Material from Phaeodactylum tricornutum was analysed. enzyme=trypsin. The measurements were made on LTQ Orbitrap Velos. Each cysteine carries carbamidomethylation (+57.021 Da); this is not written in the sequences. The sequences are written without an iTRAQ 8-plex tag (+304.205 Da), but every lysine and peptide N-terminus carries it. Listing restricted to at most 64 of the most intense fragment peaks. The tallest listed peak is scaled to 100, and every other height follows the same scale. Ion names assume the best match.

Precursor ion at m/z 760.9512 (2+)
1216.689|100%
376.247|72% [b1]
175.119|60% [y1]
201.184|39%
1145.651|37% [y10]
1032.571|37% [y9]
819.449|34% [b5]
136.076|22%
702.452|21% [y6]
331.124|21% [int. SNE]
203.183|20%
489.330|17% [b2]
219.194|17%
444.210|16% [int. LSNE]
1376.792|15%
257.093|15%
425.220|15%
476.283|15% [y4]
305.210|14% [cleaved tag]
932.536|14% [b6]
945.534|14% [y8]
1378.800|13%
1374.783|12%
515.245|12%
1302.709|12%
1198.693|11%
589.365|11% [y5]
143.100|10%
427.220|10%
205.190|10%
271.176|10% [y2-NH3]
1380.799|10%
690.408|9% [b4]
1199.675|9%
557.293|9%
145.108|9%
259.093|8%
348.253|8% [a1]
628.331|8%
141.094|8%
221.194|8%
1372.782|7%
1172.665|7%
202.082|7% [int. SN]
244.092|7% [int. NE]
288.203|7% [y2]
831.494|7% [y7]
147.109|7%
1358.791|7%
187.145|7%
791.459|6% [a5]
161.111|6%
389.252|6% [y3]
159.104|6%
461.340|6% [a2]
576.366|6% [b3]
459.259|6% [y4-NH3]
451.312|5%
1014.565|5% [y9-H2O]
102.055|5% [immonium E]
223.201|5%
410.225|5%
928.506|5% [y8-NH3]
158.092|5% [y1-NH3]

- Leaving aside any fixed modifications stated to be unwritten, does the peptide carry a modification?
  Nope.

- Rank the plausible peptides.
  ALSNEIISTIR, confident

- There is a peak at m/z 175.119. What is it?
  What appears at m/z 175.119 is y1, namely the last residue (R), charge 1+.

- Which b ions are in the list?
  b1, b2, b3, b4, b5 and b6.